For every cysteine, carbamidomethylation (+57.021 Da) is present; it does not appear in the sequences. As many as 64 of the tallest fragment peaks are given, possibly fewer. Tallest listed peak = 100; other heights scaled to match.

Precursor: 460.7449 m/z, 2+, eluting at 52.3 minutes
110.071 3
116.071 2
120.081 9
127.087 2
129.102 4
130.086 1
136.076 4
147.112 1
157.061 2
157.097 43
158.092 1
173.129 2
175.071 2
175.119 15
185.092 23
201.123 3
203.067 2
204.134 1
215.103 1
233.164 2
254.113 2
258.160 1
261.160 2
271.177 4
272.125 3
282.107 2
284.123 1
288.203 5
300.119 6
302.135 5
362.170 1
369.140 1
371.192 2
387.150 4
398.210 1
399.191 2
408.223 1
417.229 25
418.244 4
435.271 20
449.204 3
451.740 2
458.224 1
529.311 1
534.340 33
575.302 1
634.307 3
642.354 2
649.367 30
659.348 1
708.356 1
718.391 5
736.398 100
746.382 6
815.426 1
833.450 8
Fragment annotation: 175.119 is y1 | 288.203 is y2 | 435.271 is y3 | 534.340 is y4 | 649.367 is y5 | 736.398 is y6 | 833.450 is y7 | 417.229 is y7 2+ | 185.092 is b2 | 272.125 is b3 | 387.150 is b4 | 158.092 is y1-NH3 | 271.177 is y2-NH3 | 418.244 is y3-NH3 | 718.391 is y6-H2O | 408.223 is y7-H2O 2+ | 254.113 is b3-H2O | 369.140 is b4-H2O | 157.097 is a2 | 451.740 is prec-H2O 2+ | 175.071 is internal-SD-CO | 203.067 is internal-SD | 215.103 is internal-DV | 233.164 is internal-FI-CO | 261.160 is internal-FI | 282.107 is internal-PSD-H2O | 284.123 is internal-SDV-H2O | 300.119 is internal-PSD | 302.135 is internal-SDV | 362.170 is internal-DVF | 449.204 is internal-SDVF | 120.081 is Imm-F
Proposed peptide: SPSDVFIR (firm)
PTMs: none
Chemical formula: C41H65N11O13
Monoisotopic mass: 919.4763 Da
Precursor mass error: -1.2 ppm
Bond coverage: 7 of 7
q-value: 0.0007
Precursor neutral mass: 919.475 Da
Order taken from the database: none

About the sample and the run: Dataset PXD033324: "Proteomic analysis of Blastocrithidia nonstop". Protease for the digest: trypsin. The peptide ions were fragmented by HCD; the mass spectrometer was LTQ Orbitrap Elite.